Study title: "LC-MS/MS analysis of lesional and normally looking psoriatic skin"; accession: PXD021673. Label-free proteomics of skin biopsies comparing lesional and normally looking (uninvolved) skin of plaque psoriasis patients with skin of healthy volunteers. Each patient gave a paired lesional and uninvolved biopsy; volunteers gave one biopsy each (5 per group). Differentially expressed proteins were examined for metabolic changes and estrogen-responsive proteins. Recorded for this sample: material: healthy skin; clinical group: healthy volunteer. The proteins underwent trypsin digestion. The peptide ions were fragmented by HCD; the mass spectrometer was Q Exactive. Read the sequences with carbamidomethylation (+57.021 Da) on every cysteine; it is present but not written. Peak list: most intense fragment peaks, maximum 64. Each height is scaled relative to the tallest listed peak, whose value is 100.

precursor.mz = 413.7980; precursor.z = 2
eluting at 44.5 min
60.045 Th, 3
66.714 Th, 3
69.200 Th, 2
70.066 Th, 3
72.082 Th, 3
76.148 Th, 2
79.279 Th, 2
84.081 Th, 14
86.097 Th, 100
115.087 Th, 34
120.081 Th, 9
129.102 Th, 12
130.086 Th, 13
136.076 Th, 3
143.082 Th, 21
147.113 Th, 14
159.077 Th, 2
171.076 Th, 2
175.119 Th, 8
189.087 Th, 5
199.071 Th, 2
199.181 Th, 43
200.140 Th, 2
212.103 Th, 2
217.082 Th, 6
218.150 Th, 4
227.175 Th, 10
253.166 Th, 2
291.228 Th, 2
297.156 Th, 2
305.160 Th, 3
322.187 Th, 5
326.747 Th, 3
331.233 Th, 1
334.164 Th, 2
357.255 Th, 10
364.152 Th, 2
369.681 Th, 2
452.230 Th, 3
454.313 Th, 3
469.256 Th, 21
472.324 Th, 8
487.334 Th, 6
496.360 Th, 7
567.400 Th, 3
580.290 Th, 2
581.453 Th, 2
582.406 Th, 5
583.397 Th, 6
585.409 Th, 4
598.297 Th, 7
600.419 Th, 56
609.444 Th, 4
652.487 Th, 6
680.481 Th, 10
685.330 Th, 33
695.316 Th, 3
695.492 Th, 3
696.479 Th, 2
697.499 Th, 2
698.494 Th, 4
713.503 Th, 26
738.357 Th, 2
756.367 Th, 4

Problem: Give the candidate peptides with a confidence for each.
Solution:
#1 LLLRLAK - 0.99

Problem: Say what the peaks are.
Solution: imm L/I at 86.097; y5 at 600.419; a2 at 199.181; y6 at 713.503; y1 at 147.113; imm K-NH3 at 84.081; y1-NH3 at 130.086; y1-H2O at 129.102; b6 at 680.481; b2 at 227.175; y6²⁺ at 357.255; b4 at 496.360; a6 at 652.487; y5-NH3 at 583.397; y4 at 487.334; y2 at 218.150; b5 at 609.444; internal-LRLA at 454.313; y6-NH3 at 696.479; a5 at 581.453; y2-H2O at 200.140; y3 at 331.233

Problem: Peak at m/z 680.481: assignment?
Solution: The signal at m/z 680.481 is annotated b6: the first 6 residues (LLLRLA), charge 1+.

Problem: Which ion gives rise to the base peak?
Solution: m/z 86.097 corresponds to imm L/I, i.e. the immonium ion of leucine or isoleucine.

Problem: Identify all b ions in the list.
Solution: b2, b4, b5 and b6.

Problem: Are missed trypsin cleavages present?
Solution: 1, namely after R4.